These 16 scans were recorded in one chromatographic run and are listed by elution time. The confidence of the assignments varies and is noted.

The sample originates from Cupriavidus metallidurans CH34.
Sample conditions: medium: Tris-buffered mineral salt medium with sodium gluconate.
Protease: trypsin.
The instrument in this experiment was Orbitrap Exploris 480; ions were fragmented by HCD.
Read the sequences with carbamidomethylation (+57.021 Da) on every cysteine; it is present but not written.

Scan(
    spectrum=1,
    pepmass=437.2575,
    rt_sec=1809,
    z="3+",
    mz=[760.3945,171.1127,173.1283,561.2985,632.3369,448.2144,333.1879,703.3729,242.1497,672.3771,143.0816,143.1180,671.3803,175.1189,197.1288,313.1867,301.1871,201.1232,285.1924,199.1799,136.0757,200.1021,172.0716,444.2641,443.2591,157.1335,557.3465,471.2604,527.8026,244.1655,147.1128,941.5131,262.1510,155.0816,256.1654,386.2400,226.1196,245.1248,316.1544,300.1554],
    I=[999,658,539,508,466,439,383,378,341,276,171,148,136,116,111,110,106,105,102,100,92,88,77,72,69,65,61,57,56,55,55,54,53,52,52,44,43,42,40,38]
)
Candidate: AAIIGNVNQKPGK, probability 90%
Mods: none; Matched intensity: 10%; Taxon: Cupriavidus metallidurans
Annotation:
ion	m/z
b2	143.0816
y1	147.1128
b3	256.1654
y3	301.1871
y9^2	471.2604
y10^2	527.8026
y5	557.3465
y6	671.3803
y9	941.5131

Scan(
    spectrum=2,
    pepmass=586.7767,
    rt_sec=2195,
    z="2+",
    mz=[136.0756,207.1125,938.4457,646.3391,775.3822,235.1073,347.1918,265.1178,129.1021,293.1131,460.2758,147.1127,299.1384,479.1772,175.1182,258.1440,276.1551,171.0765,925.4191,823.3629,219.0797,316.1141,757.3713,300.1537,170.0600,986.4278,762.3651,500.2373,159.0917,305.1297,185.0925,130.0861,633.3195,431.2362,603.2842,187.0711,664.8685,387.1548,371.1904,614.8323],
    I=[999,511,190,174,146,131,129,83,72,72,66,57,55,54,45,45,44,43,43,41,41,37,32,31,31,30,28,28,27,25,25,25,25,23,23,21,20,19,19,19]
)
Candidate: AYYEGEIAEK, probability 99%
Mods: none; Matched intensity: 83%; Taxon: Cupriavidus metallidurans
Annotation:
ion	m/z
y1-H2O	129.1021
y1-NH3	130.0861
immonium Y	136.0756
y1	147.1127
internal EG	187.0711
a2	207.1125
b2	235.1073
y2-H2O	258.1440
internal YE-CO	265.1178
y2	276.1551
internal YE	293.1131
internal GEI	300.1537
internal EGE	316.1141
y3	347.1918
internal GEIA	371.1904
y4	460.2758
internal YEGE	479.1772
y6	646.3391
y7-H2O	757.3713
y7	775.3822
y8	938.4457

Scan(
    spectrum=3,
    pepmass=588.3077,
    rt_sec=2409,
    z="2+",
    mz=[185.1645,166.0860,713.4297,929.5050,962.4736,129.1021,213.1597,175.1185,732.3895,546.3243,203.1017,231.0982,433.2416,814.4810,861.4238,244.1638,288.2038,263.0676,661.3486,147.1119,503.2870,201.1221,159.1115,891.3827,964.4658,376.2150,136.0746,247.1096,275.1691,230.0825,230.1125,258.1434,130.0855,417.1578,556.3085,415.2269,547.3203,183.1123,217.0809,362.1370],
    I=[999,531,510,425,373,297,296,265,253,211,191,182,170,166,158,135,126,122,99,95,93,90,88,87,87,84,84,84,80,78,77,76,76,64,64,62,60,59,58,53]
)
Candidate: VM[Oxidation]DTPLTVQR, probability 99%
Mods: oxidation on M2; Matched intensity: 24%; Taxon: Cupriavidus metallidurans
Annotation:
ion	m/z
y1	175.1185
b2-CH4SO	183.1123
b2	247.1096
b3	362.1370
y4	503.2870
prec-CH4SO^2	556.3085
y6	713.4297
y7	814.4810
y8	929.5050
Likely interfering peptide: LVTEADLGTQK (2+), giving y1 147.1119, b2 213.1597, y2 275.1691, y3 376.2150, y4 433.2416, y5 546.3243, y6 661.3486, y7 732.3895, y8 861.4238, y9 962.4736

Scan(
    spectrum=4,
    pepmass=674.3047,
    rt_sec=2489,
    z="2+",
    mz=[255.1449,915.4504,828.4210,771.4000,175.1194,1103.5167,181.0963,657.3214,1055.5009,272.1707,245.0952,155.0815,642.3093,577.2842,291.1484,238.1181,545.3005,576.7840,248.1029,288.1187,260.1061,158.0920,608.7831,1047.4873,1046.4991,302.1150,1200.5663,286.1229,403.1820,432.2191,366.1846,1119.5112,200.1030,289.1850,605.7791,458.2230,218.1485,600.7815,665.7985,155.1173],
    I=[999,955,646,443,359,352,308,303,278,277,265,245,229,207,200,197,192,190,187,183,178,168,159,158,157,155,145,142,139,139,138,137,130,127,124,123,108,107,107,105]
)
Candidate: M[Oxidation]PGMSGPELQER, probability 99%
Mods: oxidation on M1; Matched intensity: 59%; Taxon: Cupriavidus metallidurans
Annotation:
ion	m/z
internal PG	155.0815
y1-NH3	158.0920
y1	175.1194
b2-CH4SO	181.0963
b3-CH4SO	238.1181
b2	245.0952
internal PGM	286.1229
b3	302.1150
y3	432.2191
y8^2	458.2230
y4	545.3005
y11^2	600.7815
prec-CH4SO^2	642.3093
y5-NH3	657.3214
prec-NH3^2	665.7985
y6	771.4000
y7	828.4210
y8	915.4504
y9	1046.4991
y10	1103.5167
y11	1200.5663

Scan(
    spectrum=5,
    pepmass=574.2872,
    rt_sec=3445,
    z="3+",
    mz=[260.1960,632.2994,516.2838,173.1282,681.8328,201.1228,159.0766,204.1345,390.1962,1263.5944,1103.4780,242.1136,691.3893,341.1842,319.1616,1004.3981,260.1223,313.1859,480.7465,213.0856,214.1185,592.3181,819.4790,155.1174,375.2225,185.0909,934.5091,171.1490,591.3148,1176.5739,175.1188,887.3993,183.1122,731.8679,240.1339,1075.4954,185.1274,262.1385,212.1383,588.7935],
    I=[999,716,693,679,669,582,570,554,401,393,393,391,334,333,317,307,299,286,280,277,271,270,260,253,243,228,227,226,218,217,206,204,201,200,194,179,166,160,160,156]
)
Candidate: TGTVVSTDDRNWELK, probability 99%
Mods: none; Matched intensity: 38%; Taxon: Cupriavidus metallidurans
Annotation:
ion	m/z
b2	159.0766
b3-H2O	242.1136
b3	260.1223
y2	260.1960
b4-H2O	341.1842
y7^2	480.7465
y9^2	588.7935
y10^2	632.2994
y11^2	681.8328
y8	1075.4954
y9	1176.5739
y10	1263.5944

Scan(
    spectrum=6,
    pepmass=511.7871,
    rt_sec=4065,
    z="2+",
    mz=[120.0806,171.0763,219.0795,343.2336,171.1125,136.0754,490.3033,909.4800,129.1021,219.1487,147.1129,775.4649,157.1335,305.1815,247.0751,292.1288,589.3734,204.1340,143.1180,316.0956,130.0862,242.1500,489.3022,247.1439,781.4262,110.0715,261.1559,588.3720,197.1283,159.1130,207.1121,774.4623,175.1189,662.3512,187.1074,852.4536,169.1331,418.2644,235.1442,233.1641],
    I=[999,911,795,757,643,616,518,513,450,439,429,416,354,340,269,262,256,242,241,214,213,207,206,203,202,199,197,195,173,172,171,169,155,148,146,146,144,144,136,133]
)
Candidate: LGAYQFPVK, probability 99%
Mods: none; Matched intensity: 50%; Taxon: Cupriavidus metallidurans
Annotation:
ion	m/z
immonium F	120.0806
y1-H2O	129.1021
y1-NH3	130.0862
immonium Y	136.0754
a2	143.1180
y1	147.1129
internal PV-CO	169.1331
b2	171.1125
internal PV	197.1283
b3	242.1500
internal YQ	292.1288
y3	343.2336
y4	490.3033
y6	781.4262
y7	852.4536
y8	909.4800
Likely interfering peptide: DMSVVALTGK (2+), giving y2 204.1340, b2 247.0751, y3 305.1815, y4 418.2644, y5 489.3022, y6 588.3720

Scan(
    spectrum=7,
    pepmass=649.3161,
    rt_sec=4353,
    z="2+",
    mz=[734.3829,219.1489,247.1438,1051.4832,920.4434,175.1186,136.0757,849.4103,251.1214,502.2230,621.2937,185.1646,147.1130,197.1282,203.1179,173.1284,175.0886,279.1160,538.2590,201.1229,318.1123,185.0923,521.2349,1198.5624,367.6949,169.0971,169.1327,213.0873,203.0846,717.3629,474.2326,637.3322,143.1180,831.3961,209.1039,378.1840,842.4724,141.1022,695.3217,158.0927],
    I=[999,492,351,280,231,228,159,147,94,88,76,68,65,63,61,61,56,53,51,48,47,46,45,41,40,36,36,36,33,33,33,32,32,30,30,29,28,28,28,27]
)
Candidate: VFMADPVYAER, probability 99%
Mods: none; Matched intensity: 84%; Taxon: Cupriavidus metallidurans
Annotation:
ion	m/z
immonium Y	136.0757
y1-NH3	158.0927
internal PV-CO	169.1327
internal MA-CO	175.0886
y1	175.1186
internal DP-CO	185.0923
internal PV	197.1282
internal MA	203.0846
internal DP	213.0873
a2	219.1489
b2	247.1438
internal FM-CO	251.1214
internal FM	279.1160
internal MAD	318.1123
y6^2	367.6949
b3	378.1840
y4-NH3	521.2349
y4	538.2590
y5	637.3322
y6-NH3	717.3629
y6	734.3829
y7-H2O	831.3961
y7	849.4103
y8	920.4434
y9	1051.4832
y10	1198.5624

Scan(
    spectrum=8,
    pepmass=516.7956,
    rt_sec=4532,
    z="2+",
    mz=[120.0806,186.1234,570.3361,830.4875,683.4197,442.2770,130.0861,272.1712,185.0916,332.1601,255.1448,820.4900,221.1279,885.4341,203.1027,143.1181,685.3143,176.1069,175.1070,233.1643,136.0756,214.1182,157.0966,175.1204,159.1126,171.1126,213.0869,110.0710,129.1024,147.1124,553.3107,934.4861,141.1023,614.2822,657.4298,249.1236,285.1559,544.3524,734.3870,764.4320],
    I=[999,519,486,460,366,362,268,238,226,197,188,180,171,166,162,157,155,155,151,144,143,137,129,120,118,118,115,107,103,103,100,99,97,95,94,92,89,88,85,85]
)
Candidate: TTFLQGIPR, probability 99%
Mods: none; Matched intensity: 58%; Taxon: Cupriavidus metallidurans
Annotation:
ion	m/z
immonium F	120.0806
internal GI-CO	143.1181
internal GI	171.1126
a2	175.1070
y1	175.1204
b2-H2O	185.0916
b2	203.1027
internal TF-CO	221.1279
internal TF	249.1236
y2-NH3	255.1448
y2	272.1712
b3-H2O	332.1601
y4	442.2770
y5-NH3	553.3107
y5	570.3361
y6	683.4197
y7	830.4875

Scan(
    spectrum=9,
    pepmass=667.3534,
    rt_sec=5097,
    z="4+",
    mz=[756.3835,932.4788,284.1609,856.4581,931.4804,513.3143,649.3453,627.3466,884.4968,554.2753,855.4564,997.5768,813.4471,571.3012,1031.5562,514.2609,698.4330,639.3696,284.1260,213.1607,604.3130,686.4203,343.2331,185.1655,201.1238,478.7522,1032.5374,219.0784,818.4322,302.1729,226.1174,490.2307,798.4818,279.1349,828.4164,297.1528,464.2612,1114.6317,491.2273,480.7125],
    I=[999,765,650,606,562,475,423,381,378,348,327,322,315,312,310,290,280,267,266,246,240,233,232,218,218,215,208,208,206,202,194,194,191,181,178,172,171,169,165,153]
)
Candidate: REEVIEVTPGESETLLADGKPLQR, probability 90%
Mods: none; Matched intensity: 34%; Taxon: Cupriavidus metallidurans
Annotation:
ion	m/z
internal PGE	284.1260
b8^2	478.7522
y4	513.3143
b4	514.2609
b5	627.3466
y6	698.4330
b6	756.3835
y7	813.4471
b7	855.4564
y8	884.4968
y9	997.5768

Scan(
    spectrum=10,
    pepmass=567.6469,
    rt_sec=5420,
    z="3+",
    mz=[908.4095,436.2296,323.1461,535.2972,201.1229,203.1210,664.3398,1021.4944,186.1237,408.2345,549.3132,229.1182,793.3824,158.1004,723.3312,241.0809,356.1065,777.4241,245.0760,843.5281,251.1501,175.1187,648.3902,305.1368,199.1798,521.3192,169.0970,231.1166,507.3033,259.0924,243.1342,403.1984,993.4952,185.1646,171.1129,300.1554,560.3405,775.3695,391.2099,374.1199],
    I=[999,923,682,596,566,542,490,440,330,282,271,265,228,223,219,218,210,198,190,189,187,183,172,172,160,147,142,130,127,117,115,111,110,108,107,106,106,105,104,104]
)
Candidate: MVADLEAQGLLGEVKK, probability 60%
Annotation:
ion	m/z
a2	203.1210
b2	231.1166
y5	560.3405
y8	843.5281

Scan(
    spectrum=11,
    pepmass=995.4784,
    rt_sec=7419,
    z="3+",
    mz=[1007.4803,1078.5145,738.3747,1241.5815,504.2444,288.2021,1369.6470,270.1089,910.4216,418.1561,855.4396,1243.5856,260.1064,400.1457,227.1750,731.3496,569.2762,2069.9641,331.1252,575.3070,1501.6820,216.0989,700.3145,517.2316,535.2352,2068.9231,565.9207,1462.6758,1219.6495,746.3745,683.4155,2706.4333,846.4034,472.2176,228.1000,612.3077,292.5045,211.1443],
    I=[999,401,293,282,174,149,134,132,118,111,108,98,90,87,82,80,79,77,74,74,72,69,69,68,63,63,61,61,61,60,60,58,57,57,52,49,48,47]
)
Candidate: STGGDVLTGKPGDWLMQYAPGDYGITER, probability 90%
Mods: none; Matched intensity: 74%; Taxon: Cupriavidus metallidurans
Annotation:
ion	m/z
internal TGG	216.0989
b3-H2O	228.1000
internal MQ	260.1064
internal PGD	270.1089
internal TGGD	331.1252
b5-H2O	400.1457
b5	418.1561
internal GDWL	472.2176
y9^2	504.2444
b6	517.2316
y5	575.3070
b7-H2O	612.3077
internal PGDWLM	700.3145
b8	731.3496
y6	738.3747
y8	910.4216
y9	1007.4803
y10	1078.5145
y11	1241.5815
y12	1369.6470
y18	2068.9231

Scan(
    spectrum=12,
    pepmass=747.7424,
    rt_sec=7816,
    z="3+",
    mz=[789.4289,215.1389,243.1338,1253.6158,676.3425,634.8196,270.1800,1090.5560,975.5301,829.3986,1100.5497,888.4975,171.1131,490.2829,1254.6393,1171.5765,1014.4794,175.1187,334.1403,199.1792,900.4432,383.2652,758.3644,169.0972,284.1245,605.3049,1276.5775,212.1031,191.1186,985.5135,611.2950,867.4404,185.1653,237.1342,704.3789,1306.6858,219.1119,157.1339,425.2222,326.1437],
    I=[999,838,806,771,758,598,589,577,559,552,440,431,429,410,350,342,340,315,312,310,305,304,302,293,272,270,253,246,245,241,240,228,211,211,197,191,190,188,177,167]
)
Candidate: GIVIINPNNPTGALYSDELLK, probability 90%
Mods: none; Matched intensity: 14%; Taxon: Cupriavidus metallidurans
Annotation:
ion	m/z
b2	171.1131
b3	270.1800
b4	383.2652
y7-H2O^2	425.2222
y6	704.3789
y7	867.4404
y12	1306.6858
Likely interfering peptide: LEYDSVLADMLAR (2+), giving y1 175.1187, b2 243.1338, y5 605.3049, y6 676.3425, y7 789.4289, y8 888.4975, y9 975.5301, y10 1090.5560, y11 1253.6158

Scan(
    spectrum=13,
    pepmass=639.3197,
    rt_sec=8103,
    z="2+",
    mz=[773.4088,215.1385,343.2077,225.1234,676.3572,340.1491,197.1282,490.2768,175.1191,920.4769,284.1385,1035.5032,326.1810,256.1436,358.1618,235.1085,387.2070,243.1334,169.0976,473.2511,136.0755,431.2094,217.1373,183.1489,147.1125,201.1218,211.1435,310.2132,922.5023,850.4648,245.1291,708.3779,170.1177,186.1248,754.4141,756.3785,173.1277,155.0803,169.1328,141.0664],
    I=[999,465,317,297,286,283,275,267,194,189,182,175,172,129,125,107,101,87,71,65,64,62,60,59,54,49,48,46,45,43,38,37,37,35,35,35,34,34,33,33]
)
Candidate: ELDFPWFPAR, probability 99%
Mods: none; Matched intensity: 80%; Taxon: Cupriavidus metallidurans
Annotation:
ion	m/z
internal PA	169.0976
y1	175.1191
a2	215.1385
b2-H2O	225.1234
b2	243.1334
internal FP	245.1291
internal PW-CO	256.1436
internal PW	284.1385
y3-NH3	326.1810
b3-H2O	340.1491
y3	343.2077
b3	358.1618
y6^2	387.2070
internal FPW	431.2094
y4-NH3	473.2511
y4	490.2768
y5	676.3572
y6-NH3	756.3785
y6	773.4088
y7	920.4769
y8	1035.5032

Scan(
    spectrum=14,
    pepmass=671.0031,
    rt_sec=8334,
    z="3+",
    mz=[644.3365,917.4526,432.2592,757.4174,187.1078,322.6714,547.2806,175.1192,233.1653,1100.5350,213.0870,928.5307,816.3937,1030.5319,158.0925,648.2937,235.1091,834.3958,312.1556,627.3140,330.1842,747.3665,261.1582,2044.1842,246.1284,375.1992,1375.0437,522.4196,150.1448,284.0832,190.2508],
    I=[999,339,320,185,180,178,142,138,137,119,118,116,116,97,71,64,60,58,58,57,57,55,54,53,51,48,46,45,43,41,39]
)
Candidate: FLNASDVSFLCLPDVASR, probability 99%
Mods: only the fixed ones; Matched intensity: 85%; Taxon: Cupriavidus metallidurans
Annotation:
ion	m/z
y1-NH3	158.0925
y1	175.1192
internal VS	187.1078
internal PD	213.0870
a2	233.1653
internal SF	235.1091
b2	261.1582
internal PDV	312.1556
y6^2	322.6714
b3	375.1992
y4	432.2592
y5	547.2806
y6-NH3	627.3140
y6	644.3365
b6	648.2937
b7	747.3665
y7	757.4174
b8-H2O	816.3937
b8	834.3958
y8	917.4526
y9	1030.5319

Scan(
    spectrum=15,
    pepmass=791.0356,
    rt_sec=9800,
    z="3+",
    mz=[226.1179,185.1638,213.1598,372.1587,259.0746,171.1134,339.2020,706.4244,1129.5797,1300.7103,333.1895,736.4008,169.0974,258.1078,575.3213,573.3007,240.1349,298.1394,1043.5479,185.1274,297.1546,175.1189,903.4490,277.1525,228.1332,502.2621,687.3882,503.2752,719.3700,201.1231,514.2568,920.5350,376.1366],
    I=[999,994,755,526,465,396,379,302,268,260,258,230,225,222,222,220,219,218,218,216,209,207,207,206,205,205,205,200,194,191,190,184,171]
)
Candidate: [Gln->pyro-Glu]-QM[Oxidation]LAEGNPAELWEAAGEELWK, probability 90%
Mods: cyclisation to pyroglutamate on the N-terminus and oxidation on M2; Matched intensity: 16%; Taxon: Cupriavidus metallidurans
Annotation:
ion	m/z
b2	259.0746
y2	333.1895
b3	372.1587
y4	575.3213
y8	903.4490

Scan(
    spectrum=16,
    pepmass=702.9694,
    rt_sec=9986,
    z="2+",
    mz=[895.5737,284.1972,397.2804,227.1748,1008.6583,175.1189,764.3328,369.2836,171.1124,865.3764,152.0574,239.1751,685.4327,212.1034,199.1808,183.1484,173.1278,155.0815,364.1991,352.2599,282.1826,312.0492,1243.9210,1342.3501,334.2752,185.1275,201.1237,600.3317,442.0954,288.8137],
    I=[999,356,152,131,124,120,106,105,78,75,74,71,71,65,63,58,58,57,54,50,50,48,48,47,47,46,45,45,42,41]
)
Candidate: LGILLPIAVVGALR, probability 90%
Mods: none; Matched intensity: 69%; Taxon: Cupriavidus metallidurans
Annotation:
ion	m/z
b2	171.1124
y1	175.1189
internal IA	185.1275
internal IL-CO	199.1808
internal IL	227.1748
internal PIA	282.1826
b3	284.1972
a4	369.2836
b4	397.2804
y7	685.4327
y9	895.5737
y10	1008.6583